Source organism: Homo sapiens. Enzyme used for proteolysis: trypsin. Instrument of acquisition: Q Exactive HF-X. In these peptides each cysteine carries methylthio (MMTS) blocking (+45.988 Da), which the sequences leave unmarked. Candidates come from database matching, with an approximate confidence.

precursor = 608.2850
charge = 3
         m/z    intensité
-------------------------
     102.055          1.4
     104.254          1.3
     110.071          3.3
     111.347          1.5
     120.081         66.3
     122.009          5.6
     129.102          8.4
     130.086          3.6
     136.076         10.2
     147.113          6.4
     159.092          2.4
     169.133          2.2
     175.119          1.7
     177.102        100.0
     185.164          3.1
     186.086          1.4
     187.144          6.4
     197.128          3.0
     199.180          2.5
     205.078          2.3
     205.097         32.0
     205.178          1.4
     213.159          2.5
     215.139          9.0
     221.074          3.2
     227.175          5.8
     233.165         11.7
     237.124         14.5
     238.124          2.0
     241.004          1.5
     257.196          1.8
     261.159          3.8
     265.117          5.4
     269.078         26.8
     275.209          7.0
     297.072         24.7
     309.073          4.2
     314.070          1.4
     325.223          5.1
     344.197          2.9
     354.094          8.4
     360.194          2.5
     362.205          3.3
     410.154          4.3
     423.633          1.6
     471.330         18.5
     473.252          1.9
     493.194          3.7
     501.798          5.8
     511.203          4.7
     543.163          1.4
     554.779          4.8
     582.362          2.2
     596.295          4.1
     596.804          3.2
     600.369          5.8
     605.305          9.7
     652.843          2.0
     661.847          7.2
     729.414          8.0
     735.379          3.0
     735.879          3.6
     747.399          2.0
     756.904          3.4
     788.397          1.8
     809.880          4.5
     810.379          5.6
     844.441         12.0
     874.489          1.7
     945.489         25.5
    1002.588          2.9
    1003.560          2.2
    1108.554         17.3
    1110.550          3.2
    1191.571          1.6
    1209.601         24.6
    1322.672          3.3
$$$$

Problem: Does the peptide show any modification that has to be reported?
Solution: No, there is none to report.

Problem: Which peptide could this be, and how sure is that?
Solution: GFCFITYTDEEPVKK (0.99)

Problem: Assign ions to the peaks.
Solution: {"102.055": "imm. E", "120.081": "imm. F", "129.102": "y1-H2O", "130.086": "y1-NH3", "136.076": "imm. Y", "147.113": "y1", "169.133": "internal PV-CO", "177.102": "a2", "187.144": "internal IT-CO", "197.128": "internal PV", "205.097": "b2", "215.139": "internal IT", "233.165": "internal FI-CO", "237.124": "internal TY-CO", "257.196": "y2-H2O", "261.159": "internal FI", "265.117": "internal TY", "269.078": "internal FC-CO", "275.209": "y2", "297.072": "internal FC", "325.223": "internal PVK", "344.197": "internal FIT-H2O", "354.094": "b3", "362.205": "internal FIT", "410.154": "internal CFI", "471.330": "y4", "473.252": "y8^2", "511.203": "internal CFIT", "554.779": "y9^2", "582.362": "y5-H2O", "596.295": "y10-H2O^2", "600.369": "y5", "605.305": "y10^2", "652.843": "y11-H2O^2", "661.847": "y11^2", "729.414": "y6", "735.379": "y12^2", "735.879": "y12^2 13C", "809.880": "y13^2", "810.379": "y13^2 13C", "844.441": "y7", "945.489": "y8", "1108.554": "y9", "1209.601": "y10", "1322.672": "y11"}

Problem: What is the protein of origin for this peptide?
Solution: Heterogeneous nuclear ribonucleoprotein D-like (HNRNPDL, O14979), residues 275 to 289.

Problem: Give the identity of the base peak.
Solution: m/z 177.102 is labelled a2, which refers to the first 2 residues (GF), charge 1+, minus CO.

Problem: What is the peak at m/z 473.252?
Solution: For m/z 473.252, the assignment is y8^2: the last 8 residues (TDEEPVKK), charge 2+.

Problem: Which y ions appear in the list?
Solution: y1, y2, y4, y5, y6, y7, y8, y9, y10, y11, y12 and y13.